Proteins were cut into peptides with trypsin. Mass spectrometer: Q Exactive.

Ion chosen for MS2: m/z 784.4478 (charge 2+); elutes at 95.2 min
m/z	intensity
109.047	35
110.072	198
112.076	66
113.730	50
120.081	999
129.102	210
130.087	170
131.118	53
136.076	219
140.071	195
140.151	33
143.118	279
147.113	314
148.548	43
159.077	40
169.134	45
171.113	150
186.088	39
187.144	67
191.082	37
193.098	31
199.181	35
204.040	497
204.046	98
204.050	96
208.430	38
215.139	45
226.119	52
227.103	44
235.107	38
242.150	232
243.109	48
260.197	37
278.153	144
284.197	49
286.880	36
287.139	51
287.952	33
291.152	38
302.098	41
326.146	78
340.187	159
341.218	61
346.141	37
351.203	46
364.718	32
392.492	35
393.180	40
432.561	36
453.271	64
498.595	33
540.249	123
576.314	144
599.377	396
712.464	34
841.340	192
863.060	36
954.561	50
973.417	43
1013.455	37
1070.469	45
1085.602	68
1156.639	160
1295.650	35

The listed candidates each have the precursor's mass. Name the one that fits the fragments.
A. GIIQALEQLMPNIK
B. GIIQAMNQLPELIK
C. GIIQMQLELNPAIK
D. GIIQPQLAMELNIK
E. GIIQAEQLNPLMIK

Answer: B
How many b and y ions match? 6 for A, 9 for B, 5 for C, 5 for D and 6 for E.

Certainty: 99%
Peak assignments: y1-H2O+ at 129.102, y1-NH3+ at 130.087, a2+ at 143.118, y1+ at 147.113, b2+ at 171.113, y2+ at 260.197, b3+ at 284.197, internal LPE at 340.187, internal LPEL at 453.271, y5+ at 599.377, y6+ at 712.464, y8+ at 954.561, y9+ at 1085.602, y10+ at 1156.639
Apparently also in the isolation window: GGQTIEAMEDFTGGLGEDFDMK (3+, m/z 783.34): b3+ at 243.109, y2+ at 278.153, y3+ at 393.180, y4+ at 540.249, y7+ at 841.340